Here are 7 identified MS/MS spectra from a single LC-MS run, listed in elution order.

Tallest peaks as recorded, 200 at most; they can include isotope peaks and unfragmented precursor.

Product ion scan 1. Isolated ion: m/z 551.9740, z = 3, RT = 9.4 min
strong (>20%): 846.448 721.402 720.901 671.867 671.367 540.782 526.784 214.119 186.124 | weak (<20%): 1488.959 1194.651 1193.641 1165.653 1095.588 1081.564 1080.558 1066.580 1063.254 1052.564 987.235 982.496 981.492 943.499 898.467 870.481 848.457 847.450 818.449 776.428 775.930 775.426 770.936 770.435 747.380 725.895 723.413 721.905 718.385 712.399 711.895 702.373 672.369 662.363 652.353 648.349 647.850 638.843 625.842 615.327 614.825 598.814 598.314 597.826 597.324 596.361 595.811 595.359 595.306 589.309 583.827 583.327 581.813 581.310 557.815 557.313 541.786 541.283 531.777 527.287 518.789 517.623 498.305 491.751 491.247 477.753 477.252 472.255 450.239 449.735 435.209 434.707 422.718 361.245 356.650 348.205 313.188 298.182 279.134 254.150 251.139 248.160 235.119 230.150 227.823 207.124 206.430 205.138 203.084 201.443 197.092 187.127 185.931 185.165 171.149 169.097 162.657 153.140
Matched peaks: internal-AP at 169.10; a(2) at 186.12; a(2) M+1 at 187.13; b(2)-NH3 at 197.09; internal-PH-CO at 207.12; b(2) at 214.12; y(2)-H2O at 230.15; internal-PH at 235.12; y(2) at 248.16; y(5)++ at 298.18; b(3) at 313.19; internal-PHI at 348.21; y(3) at 361.25; y(4) at 498.31; y(10)++ at 557.31; y(10)++ M+1 at 557.82; y(5) at 595.36; y(5) M+1 at 596.36; y(11)++ at 614.83; y(11)++ M+1 at 615.33; y(12)-H2O++ at 662.36; y(12)++ at 671.37; y(12)++ M+1 at 671.87; y(12)++ M+2 at 672.37; y(13)-H2O++ at 711.90; y(13)-H2O++ M+1 at 712.40; y(13)++ at 720.90; y(13)++ M+1 at 721.40; y(13)++ M+2 at 721.91; y(7) at 723.41; y(14)++ at 770.44; y(14)++ M+1 at 770.94; y(8) at 870.48
Matches:
1. NVVIDRSFGAPHITK, confident, 99%
Calculated monoisotopic mass: 1652.8998 Da
Explained intensity: 53%
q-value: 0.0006

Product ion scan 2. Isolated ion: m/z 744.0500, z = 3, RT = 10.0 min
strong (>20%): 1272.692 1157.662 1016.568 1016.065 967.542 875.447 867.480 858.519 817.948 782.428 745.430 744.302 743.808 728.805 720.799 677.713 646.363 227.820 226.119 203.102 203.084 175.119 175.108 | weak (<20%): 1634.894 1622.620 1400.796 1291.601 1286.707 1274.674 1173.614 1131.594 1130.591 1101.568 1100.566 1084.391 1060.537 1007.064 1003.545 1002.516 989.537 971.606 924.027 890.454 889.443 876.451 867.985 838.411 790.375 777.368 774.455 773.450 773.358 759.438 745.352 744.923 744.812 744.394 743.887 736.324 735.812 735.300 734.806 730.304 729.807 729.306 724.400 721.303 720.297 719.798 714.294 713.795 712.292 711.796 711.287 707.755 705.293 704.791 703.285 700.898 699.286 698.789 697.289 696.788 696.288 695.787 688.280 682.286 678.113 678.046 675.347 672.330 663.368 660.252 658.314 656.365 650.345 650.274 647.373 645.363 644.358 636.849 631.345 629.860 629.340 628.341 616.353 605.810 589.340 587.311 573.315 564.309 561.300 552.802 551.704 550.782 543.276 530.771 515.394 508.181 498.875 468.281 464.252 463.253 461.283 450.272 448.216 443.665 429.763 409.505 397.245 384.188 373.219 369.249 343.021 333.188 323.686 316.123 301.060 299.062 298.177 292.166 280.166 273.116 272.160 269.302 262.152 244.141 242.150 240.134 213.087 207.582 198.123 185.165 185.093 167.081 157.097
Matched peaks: b(2)-H2O at 203.08; a(3) at 292.17; y(4) at 463.25; y(10)++ at 550.78; y(11)-H2O++ at 605.81; y(6)-H2O at 645.36; y(6) at 663.37; b(8)-NH3 at 773.36; b(8) at 790.38; y(8) at 875.45; y(8) M+1 at 876.45; b(9) at 889.44; b(9) M+1 at 890.45; b(10) at 1002.52; y(10) at 1100.57; y(10) M+1 at 1101.57; b(11) at 1130.59; b(11) M+1 at 1131.59
Matches:
1. YGVSPTGQVLQPQPDTVTSKQ, probable, 90%
Calculated monoisotopic mass: 2229.1277 Da
Explained intensity: 10%
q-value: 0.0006

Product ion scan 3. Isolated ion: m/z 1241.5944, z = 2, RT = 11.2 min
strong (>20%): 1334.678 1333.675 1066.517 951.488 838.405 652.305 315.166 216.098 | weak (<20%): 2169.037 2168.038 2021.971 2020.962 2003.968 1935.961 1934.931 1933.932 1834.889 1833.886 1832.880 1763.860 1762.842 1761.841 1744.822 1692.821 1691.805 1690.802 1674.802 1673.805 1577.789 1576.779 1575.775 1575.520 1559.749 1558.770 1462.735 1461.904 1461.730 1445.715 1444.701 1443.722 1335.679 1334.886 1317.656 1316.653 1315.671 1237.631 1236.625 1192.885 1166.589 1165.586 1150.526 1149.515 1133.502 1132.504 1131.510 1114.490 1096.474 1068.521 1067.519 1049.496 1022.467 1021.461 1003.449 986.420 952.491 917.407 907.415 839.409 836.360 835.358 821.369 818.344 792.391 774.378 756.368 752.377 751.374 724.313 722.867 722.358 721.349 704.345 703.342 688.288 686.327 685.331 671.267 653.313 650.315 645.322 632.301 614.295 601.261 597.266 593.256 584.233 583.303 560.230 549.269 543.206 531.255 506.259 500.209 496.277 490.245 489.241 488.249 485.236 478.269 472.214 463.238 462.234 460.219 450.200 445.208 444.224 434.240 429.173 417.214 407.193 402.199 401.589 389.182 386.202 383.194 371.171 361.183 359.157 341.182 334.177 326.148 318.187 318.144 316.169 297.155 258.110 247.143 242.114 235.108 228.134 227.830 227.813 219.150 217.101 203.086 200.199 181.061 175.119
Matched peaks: y(1) at 175.12; b(2) at 216.10; b(2) M+1 at 217.10; internal-VF-CO at 219.15; internal-QV at 228.13; internal-FS at 235.11; internal-VF at 247.14; internal-AAD at 258.11; b(3)-H2O at 297.16; b(3) at 315.17; b(3) M+1 at 316.17; internal-VFS at 334.18; internal-TAAD at 359.16; y(3) at 361.18; internal-PAVD at 383.19; internal-FSTA at 407.19; internal-ADNQ at 429.17; a(4) at 434.24; b(4)-H2O at 444.22; b(4)-NH3 at 445.21; b(4) at 462.23; b(4) M+1 at 463.24; y(4)-NH3 at 472.21; y(4) at 489.24; y(4) M+1 at 490.25; internal-PAVDI at 496.28; b(5)-H2O at 531.26; b(5) at 549.27; b(6)-H2O at 632.30; b(6) at 650.32; y(5) at 652.31; y(5) M+1 at 653.31; b(7)-H2O at 703.34; b(7)-H2O M+1 at 704.35; b(7) at 721.35; b(7) M+1 at 722.36; y(6) at 751.37; y(6) M+1 at 752.38; b(8)-H2O at 774.38; b(8) at 792.39; y(7) at 838.41; y(7) M+1 at 839.41; b(9) at 907.42; y(8) at 951.49; y(8) M+1 at 952.49; b(10)-H2O at 1003.45; b(10) at 1021.46; b(10) M+1 at 1022.47; y(9)-NH3 at 1049.50; y(9) at 1066.52; y(9) M+1 at 1067.52; y(9) M+2 at 1068.52; b(11)-H2O at 1131.51; b(11) at 1149.52; b(11) M+1 at 1150.53; y(10) at 1165.59; y(10) M+1 at 1166.59; y(11) at 1236.63; y(11) M+1 at 1237.63; y(12)-H2O at 1315.67; y(12)-NH3 at 1316.65; y(12)-NH3 M+1 at 1317.66; y(12) at 1333.68; y(12) M+1 at 1334.68; y(12) M+2 at 1335.68; y(13)-H2O at 1443.72; y(13)-NH3 at 1444.70; y(13)-NH3 M+1 at 1445.72; y(13) at 1461.73; y(13) M+1 at 1462.74; y(14) at 1575.78; y(14) M+1 at 1576.78; y(14) M+2 at 1577.79; y(15) at 1690.80; y(15) M+1 at 1691.81; y(15) M+2 at 1692.82; y(16)-NH3 at 1744.82; y(16) at 1761.84; y(16) M+1 at 1762.84; y(16) M+2 at 1763.86; y(17) at 1832.88; y(17) M+1 at 1833.89; y(17) M+2 at 1834.89; y(18) at 1933.93; y(18) M+1 at 1934.93; y(19) at 2020.96; y(19) M+1 at 2021.97; y(20) at 2168.04; y(20) M+1 at 2169.04
Matches:
1. SQVFSTAADNQPAVDISVYQGER, confident, 99%
Calculated monoisotopic mass: 2481.1772 Da
Explained intensity: 86%
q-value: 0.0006

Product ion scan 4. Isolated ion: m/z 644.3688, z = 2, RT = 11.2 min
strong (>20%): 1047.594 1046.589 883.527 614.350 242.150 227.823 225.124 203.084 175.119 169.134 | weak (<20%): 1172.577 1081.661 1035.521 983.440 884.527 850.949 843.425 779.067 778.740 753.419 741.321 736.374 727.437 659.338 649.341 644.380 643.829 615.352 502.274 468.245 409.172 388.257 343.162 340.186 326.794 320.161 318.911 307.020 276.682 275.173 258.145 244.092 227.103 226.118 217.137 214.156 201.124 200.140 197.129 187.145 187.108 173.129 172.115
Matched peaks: a(2) at 214.16; b(2)-NH3 at 225.12; internal-PE at 227.10; b(2) at 242.15; y(2)-NH3 at 258.15; y(2) at 275.17; internal-YGV at 320.16; internal-IPE at 340.19; y(3) at 388.26; internal-PELQ at 468.25; y(5) at 614.35; y(5) M+1 at 615.35; y(6) at 727.44; y(8) at 883.53; y(8) M+1 at 884.53; y(9) at 1046.59; y(9) M+1 at 1047.59
Matches:
1. LQYGVIPELQK, confident, 99%
Calculated monoisotopic mass: 1286.7234 Da
Explained intensity: 47%
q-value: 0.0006

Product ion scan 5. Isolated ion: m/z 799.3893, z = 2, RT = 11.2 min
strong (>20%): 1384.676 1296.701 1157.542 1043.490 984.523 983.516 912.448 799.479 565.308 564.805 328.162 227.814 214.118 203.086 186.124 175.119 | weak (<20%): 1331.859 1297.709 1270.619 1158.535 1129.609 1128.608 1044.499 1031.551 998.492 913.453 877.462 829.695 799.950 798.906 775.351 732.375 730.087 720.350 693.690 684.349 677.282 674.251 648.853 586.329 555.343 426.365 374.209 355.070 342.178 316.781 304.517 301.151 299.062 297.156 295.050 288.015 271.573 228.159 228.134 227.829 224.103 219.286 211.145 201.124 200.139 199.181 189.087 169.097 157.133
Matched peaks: a(2) at 186.12; b(2) at 214.12; b(3) at 328.16; internal-NLN at 342.18; y(6) at 684.35; y(8) at 912.45; y(8) M+1 at 913.45; y(9) at 1043.49; y(9) M+1 at 1044.50; y(10) at 1157.54; y(10) M+1 at 1158.54; y(11) at 1270.62
Matches:
1. NVNLNMPMSSSYLK, probable, 90%
Calculated monoisotopic mass: 1596.7640 Da
Explained intensity: 32%
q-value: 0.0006

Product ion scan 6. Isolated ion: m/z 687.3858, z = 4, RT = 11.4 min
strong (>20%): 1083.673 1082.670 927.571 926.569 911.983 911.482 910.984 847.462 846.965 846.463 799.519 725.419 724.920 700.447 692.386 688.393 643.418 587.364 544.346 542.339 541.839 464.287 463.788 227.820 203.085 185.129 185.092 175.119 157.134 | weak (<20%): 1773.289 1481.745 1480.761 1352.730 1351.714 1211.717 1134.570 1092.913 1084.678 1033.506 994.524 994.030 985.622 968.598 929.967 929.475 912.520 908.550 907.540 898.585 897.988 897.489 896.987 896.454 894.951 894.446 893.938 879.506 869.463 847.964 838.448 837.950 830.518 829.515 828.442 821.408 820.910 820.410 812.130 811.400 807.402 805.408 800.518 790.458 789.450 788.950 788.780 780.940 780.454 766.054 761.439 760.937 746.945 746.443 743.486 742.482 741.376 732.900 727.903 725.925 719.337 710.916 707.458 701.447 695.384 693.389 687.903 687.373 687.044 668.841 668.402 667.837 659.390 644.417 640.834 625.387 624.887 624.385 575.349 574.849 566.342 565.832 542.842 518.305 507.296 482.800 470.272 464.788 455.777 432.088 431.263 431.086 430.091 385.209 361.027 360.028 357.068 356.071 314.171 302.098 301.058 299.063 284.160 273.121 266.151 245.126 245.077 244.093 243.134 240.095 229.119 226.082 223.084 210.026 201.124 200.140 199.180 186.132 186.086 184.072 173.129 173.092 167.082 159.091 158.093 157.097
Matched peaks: internal-AGD at 244.09; internal-PSV-H2O at 266.15; internal-PSV at 284.16; internal-GDE at 302.10; internal-AIE at 314.17; internal-AIEA at 385.21; y(4) at 431.26; y(9)++ at 463.79; y(9)++ M+1 at 464.29; y(9)++ M+2 at 464.79; b(4) at 470.27; b(14)+++ at 507.30; b(9)++ at 518.31; y(5) at 544.35; b(10)++ at 574.85; b(10)++ M+1 at 575.35; b(11)++ at 624.39; b(11)++ M+1 at 624.89; b(11)++ M+2 at 625.39; y(6) at 643.42; y(6) M+1 at 644.42; b(12)-NH3++ at 659.39; internal-PLRQIV at 707.46; b(13)++ at 724.92; b(13)++ M+1 at 725.42; b(13)++ M+2 at 725.93; y(7) at 742.48; y(7) M+1 at 743.49; b(15)++ at 788.95; b(15)++ M+1 at 789.45; y(8) at 829.52; y(8) M+1 at 830.52; b(16)-NH3++ at 837.95; b(16)-NH3++ M+1 at 838.45; b(16)++ at 846.46; b(16)++ M+1 at 846.97; b(16)++ M+2 at 847.46; b(16)++ M+3 at 847.96; b(8) at 907.54; b(8) M+1 at 908.55; b(17)++ at 910.98; b(17)++ M+1 at 911.48; b(17)++ M+2 at 911.98; y(9) at 926.57; y(9) M+1 at 927.57; b(19)-H2O++ at 994.03; b(19)-H2O++ M+1 at 994.52
Matches:
1. RAIEAPLRQIVSNAGDEPSVVINAVK, confident, 98%
Calculated monoisotopic mass: 2745.5137 Da
Explained intensity: 41%
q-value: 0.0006
Further peaks fit a co-eluting peptide: GSGAFGTFTVTHDITQYTR (3+, m/z 687.00): y(1) at 175.12; b(4) at 273.12; y(7) at 896.45; y(8) at 1033.51; y(12) at 1481.75

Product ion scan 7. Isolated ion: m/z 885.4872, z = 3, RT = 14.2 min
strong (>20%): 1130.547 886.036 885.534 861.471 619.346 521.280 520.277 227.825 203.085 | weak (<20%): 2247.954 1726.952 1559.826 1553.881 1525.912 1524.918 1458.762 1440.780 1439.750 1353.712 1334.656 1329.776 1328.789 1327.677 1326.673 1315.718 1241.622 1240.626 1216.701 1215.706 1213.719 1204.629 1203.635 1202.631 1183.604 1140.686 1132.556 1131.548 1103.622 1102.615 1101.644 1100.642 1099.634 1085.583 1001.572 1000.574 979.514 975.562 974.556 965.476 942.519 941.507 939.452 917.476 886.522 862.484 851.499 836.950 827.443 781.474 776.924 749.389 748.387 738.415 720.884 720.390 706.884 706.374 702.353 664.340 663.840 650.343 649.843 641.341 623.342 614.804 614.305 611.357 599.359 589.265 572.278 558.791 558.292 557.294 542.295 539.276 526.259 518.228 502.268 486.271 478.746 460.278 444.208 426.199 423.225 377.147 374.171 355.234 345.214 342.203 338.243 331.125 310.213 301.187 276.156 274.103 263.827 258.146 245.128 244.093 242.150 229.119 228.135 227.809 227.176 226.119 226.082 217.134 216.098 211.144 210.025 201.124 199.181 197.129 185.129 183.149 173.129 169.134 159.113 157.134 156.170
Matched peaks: a(2) at 157.13; internal-PV-CO at 169.13; b(2) at 185.13; internal-PV at 197.13; internal-IL-CO at 199.18; internal-EV-CO at 201.12; internal-ASG at 216.10; internal-PF-CO at 217.13; internal-QP at 226.12; internal-IL at 227.18; internal-EV at 229.12; internal-LQ at 242.15; internal-DQ at 244.09; internal-PF at 245.13; y(2)-H2O at 258.15; internal-SGE at 274.10; y(2) at 276.16; internal-PVI at 310.21; internal-LEV at 342.20; internal-ILQ at 355.23; internal-PFE at 374.17; y(3) at 423.23; y(4)-H2O at 502.27; y(4) at 520.28; y(4) M+1 at 521.28; b(6) at 589.27; b(12)++ at 614.31; b(12)++ M+1 at 614.80; y(5) at 619.35; b(13)++ at 663.84; b(13)++ M+1 at 664.34; b(7) at 702.35; b(14)++ at 720.39; y(6) at 748.39; y(6) M+1 at 749.39; b(15)++ at 776.92; y(7) at 861.47; y(8) at 974.56; y(8) M+1 at 975.56; y(9)-NH3 at 1085.58; y(9) at 1102.62; y(9) M+1 at 1103.62; b(11) at 1130.55; b(11) M+1 at 1131.55; b(11) M+2 at 1132.56; y(10) at 1215.71; y(10) M+1 at 1216.70; b(13) at 1326.67; b(13) M+1 at 1327.68; y(11) at 1328.79; b(14) at 1439.75; y(13) at 1524.92; y(13) M+1 at 1525.91
Matches:
1. IASGEMLGKDQPVILQLLEVPFEK, confident, 99%
Calculated monoisotopic mass: 2653.4401 Da
Explained intensity: 51%
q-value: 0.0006

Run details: Peptides were produced with trypsin as the protease. MS used: Orbitrap Exploris 240.